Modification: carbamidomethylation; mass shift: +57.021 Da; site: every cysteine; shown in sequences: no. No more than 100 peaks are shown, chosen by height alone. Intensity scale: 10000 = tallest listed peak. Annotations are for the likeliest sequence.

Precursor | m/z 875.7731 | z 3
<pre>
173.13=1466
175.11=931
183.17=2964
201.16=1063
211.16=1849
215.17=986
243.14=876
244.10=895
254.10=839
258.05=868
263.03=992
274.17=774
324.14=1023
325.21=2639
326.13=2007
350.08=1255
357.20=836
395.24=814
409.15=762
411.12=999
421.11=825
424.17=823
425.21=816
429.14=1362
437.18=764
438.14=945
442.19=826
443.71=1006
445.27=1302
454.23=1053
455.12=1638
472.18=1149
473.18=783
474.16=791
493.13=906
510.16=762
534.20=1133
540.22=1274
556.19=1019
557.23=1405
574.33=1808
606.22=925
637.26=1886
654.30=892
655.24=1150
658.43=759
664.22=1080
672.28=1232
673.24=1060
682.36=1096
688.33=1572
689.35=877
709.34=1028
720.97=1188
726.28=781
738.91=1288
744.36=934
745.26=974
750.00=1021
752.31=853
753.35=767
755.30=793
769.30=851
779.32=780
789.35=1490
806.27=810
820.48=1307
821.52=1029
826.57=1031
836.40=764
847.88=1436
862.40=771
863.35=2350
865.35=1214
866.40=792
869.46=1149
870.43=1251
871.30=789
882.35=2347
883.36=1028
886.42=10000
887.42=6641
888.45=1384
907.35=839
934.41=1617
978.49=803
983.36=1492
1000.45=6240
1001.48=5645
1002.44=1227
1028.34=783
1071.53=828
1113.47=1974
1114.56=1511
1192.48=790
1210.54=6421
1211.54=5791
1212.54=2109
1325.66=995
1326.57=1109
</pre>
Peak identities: y7 (886.42), y7 iso1 (887.42), y10 (1210.54), y8 (1000.45), y10 iso1 (1211.54), b8 (882.35), y9 (1113.47), y4 (574.33), y5 (688.33), y9 iso1 (1114.56), y6 (789.35), a2 (173.13), b4 (429.14), b5-NH3 (540.22), b16++ (870.43), b6 (672.28), b8-NH3 (865.35), b6-NH3 (655.24), b2 (201.16), b8 iso1 (883.36), y7++ (443.71), b4-H2O (411.12), y11 (1325.66), y1 (175.11), b6-H2O or y11-H2O++ (654.30), y5 iso1 (689.35), b7-NH3 (752.31), b7 (769.30), y3-H2O (442.19), y6++ (395.24), b9-NH3 (978.49), b8-NH3 iso1 (866.40), y10-H2O (1192.48), y2 (274.17)
Best match: TVNNQDPIIASFDPINPTNNWVR (0.99)
PTMs: none
Formula: C116H177N33O37
Matched intensity: 46%
Cleavages seen: 15 of 22
Protein's organism: Trichodesmium erythraeum
Measured neutral mass: 2624.297 Da

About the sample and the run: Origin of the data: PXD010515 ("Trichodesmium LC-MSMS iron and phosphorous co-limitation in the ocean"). The biological material was derived from Trichodesmium erythraeum IMS101. Sample details: strain: IMS101. Proteins were digested with trypsin. Instrument | Orbitrap Fusion. Fragments were measured at unit resolution, so match them within 0.5 m/z.